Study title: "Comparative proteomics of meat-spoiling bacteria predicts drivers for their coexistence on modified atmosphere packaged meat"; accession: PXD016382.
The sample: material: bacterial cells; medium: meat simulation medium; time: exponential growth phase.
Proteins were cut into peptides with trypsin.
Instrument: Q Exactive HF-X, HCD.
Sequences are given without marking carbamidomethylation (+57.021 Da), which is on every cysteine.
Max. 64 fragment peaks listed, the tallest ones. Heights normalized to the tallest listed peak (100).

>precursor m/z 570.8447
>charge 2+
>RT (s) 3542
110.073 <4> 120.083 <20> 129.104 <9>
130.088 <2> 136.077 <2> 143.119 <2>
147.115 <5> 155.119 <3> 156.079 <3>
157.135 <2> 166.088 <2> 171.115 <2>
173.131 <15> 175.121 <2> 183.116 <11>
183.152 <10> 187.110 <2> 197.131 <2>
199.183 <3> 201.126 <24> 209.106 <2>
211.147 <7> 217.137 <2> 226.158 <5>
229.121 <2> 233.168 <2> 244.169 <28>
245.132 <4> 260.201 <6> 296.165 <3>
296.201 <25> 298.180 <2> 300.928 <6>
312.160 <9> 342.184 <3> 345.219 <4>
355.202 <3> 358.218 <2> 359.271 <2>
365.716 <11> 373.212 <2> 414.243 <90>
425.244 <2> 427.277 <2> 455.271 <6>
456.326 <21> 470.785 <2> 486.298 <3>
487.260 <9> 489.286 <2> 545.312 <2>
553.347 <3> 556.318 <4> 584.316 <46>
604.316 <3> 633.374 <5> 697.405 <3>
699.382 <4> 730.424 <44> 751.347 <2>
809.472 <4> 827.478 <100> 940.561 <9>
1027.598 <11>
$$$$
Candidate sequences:
  LSLPPFLEPK (confidence 0.99)
Precursor mass error: +13.8 ppm; Share of listed intensity explained: 82%; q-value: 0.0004; Order taken from the database: none
Assignments: F immonium 120.083, y1-H2O 129.104, y1-NH3 130.088, y1 147.115, a2 173.131, b2-H2O 183.116, LP-CO internal 183.152, b2 201.126, LP internal 211.147, PF-CO internal 217.137, y2-H2O 226.158, y2 244.169, PF internal 245.132, b3-H2O 296.201, SLP internal 298.180, PPF internal 342.184, y3-H2O 355.202, PFL internal 358.218, y6++ 365.716, y3 373.212, y7++ 414.243, LPPF internal 455.271, y8++ 470.785, y4 486.298, PFLE internal 487.260, PPFLE internal 584.316, y5 633.374, y6 730.424, y7-H2O 809.472, y7 827.478, y8 940.561, y9 1027.598